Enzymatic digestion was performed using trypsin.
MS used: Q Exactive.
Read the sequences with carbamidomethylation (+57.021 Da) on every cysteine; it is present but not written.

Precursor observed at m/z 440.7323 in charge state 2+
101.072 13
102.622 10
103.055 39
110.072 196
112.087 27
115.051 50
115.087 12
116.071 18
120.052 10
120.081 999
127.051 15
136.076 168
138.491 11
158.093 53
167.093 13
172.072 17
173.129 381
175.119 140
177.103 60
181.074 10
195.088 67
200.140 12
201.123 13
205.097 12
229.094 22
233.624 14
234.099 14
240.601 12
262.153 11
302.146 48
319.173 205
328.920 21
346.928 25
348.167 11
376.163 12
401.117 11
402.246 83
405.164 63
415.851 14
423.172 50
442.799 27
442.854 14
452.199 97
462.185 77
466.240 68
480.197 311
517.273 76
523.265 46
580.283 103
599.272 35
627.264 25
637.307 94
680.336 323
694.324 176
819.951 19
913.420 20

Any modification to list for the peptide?
No, none.

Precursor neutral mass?
From (m/z − 1.00728) × 2 we get 879.450 Da.

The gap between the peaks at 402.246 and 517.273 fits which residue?
The spacing comes out at 115.027. That corresponds to aspartate (D), residue mass 115.027.

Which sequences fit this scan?
SLYDQVR (95%)

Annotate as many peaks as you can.
101.07 (immonium Q), 112.09 (immonium R-NH3), 136.08 (immonium Y), 158.09 (y1-NH3), 173.13 (a2), 175.12 (y1), 201.12 (b2), 402.25 (y3), 517.27 (y4), 680.34 (y5)
Probable co-eluting peptide: HGGGGGGFGGGGFGSR/3 at m/z 440.87, with 195.09 (b2), 262.15 (y2), 319.17 (y3), 423.17 (b6), 466.24 (y4), 480.20 (b7), 523.27 (y5), 580.28 (y6), 627.26 (b8), 637.31 (y7), 694.32 (y8)